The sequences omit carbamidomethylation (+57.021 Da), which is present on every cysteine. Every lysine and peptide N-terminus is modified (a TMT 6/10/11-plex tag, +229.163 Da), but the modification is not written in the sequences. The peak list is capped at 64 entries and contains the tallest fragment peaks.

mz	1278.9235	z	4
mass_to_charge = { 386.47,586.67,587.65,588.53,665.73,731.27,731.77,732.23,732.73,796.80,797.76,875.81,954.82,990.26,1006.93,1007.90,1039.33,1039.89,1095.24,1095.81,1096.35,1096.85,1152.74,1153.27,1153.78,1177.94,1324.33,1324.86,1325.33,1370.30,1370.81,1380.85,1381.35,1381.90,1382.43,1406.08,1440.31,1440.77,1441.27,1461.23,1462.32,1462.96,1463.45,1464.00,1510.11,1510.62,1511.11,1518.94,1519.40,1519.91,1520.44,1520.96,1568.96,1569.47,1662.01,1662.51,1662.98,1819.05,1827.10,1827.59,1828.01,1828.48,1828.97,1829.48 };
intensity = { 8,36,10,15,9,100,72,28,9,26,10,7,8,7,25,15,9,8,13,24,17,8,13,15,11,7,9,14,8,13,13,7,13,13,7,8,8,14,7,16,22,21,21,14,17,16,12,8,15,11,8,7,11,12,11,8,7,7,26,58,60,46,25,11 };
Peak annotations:
* 586.67 = y3
* 587.65 = y3 isotope
* 588.53 = b3
* 731.27 = y9(2+)
* 796.80 = y5
* 797.76 = y5 isotope
* 954.82 = b6
* 1006.93 = y7
* 1007.90 = y7 isotope
* 1039.33 = y15(2+)
* 1095.24 = b18(2+)
* 1152.74 = b19(2+)
* 1324.33 = b22(2+)
* 1380.85 = b23(2+)
* 1461.23 = y9
* 1462.32 = b24(2+)
* 1510.11 = b25-H2O(2+) or b37(3+)
* 1518.94 = b25(2+)
* 1827.10 = b31(2+)
Ranked matches:
1) NEDRPIAPCGAIANSMFN(deam)DTLELYLVAN(deam)ESDPKPIPIPLK (confidence 35%)
2) NEDRPIAPCGAIAN(deam)SMFN(deam)DTLELYLVANESDPKPIPIPLK (confidence 30%)
3) NEDRPIAPCGAIAN(deam)SMFNDTLELYLVAN(deam)ESDPKPIPIPLK (confidence 15%)
The site of the modification is ambiguous.
Neutral mass: 5111.665 Da

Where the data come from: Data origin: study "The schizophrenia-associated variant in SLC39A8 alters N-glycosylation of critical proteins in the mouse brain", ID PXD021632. Cortex lysed in SDS, S-trap tryptic digestion, N-glycopeptide enrichment by HILIC and multi-lectin (ConA, WGA, RCA120), PNGase F deglycosylation, TMT 10-plex labelling, high-pH fractionation into 15 fractions, Orbitrap Fusion Lumos LC-MS/MS. Experimental condition: organism: Mus musculus; material: cerebral cortex; time: adult; extract: N-glycopeptides (HILIC and multi-lectin enrichment, PNGase F deglycosylated); fraction: 11. The proteins underwent trypsin digestion. Mass spectrometer Orbitrap Fusion Lumos, fragmentation CID. Fragments were measured at unit resolution, so match them within 0.5 m/z.